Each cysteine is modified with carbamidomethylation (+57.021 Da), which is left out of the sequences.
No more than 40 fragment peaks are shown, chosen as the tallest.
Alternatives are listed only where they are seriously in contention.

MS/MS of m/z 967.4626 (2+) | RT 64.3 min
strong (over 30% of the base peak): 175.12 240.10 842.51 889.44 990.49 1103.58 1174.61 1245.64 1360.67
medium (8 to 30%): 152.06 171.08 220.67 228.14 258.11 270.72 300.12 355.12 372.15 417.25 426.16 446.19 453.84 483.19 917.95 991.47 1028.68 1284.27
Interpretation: STEQQDAALTSEQQIER
Reliability: 99%
Modified residues: none
Molecular formula: C77H128N24O34
Calculated mass: 1932.9025 Da
Error: +4.2 ppm
Explained intensity: 73%
Source protein: J domain-containing protein (dnj-30, Q95Y44)
Location: 13-29
Protein's organism: Caenorhabditis elegans
Neutral mass: 1932.911 Da
Marked peaks: 171.08 = b2-H2O, 175.12 = y1, 240.10 = int. EQ-H2O, 258.11 = int. EQ, 300.12 = b3-H2O, 372.15 = int. QQD, 417.25 = y3, 446.19 = b4, 889.44 = y7, 990.49 = y8, 1103.58 = y9, 1174.61 = y10, 1245.64 = y11, 1360.67 = y12

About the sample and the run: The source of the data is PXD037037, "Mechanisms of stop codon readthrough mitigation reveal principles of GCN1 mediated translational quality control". Species listed for the study: Caenorhabditis elegans and Homo sapiens. The proteins had been digested by trypsin. Run on Q Exactive HF, fragmented with HCD.